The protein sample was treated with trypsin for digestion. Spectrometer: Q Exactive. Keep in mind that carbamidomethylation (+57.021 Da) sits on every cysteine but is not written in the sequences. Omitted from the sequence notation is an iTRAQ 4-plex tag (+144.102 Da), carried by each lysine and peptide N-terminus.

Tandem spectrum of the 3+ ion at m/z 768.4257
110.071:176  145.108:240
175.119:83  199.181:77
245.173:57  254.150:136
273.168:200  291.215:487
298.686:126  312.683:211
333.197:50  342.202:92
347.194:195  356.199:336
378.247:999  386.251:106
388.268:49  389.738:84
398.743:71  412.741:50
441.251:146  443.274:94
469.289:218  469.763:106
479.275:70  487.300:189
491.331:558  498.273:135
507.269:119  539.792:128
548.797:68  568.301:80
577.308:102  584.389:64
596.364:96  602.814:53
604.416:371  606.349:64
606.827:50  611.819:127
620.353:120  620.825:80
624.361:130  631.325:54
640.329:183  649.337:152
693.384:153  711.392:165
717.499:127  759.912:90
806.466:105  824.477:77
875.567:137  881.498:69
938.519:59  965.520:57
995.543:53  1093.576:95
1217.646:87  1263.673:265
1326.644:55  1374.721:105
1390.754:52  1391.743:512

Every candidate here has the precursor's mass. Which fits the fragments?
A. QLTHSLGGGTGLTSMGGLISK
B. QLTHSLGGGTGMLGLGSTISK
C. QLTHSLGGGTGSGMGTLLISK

C. Matched b and y ions per candidate: 21 for A, 20 for B and 25 for C.

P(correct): 99%
Matched peaks: 110.071 = imm. H | 145.108 = tag ion | 245.173 = a1 | 273.168 = b1 | 291.215 = y1 | 312.683 = b4^2 | 347.194 = b5-H2O^2 | 356.199 = b5^2 | 378.247 = y2 | 386.251 = b2 | 412.741 = b6^2 | 441.251 = b7^2 | 469.289 = b3-H2O | 469.763 = b8^2 | 487.300 = b3 | 491.331 = y3 | 498.273 = b9^2 | 539.792 = b10-H2O^2 | 548.797 = b10^2 | 568.301 = b11-H2O^2 | 577.308 = b11^2 | 596.364 = a4 | 604.416 = y4 | 606.349 = b4-H2O | 611.819 = b12-H2O^2 | 620.825 = b12^2 | 624.361 = b4 | 640.329 = b13-H2O^2 | 649.337 = b13^2 | 693.384 = b5-H2O | 711.392 = b5 | 717.499 = y5 | 806.466 = b6-H2O | 824.477 = b6 | 875.567 = y7 | 881.498 = b7 | 938.519 = b8 | 995.543 = b9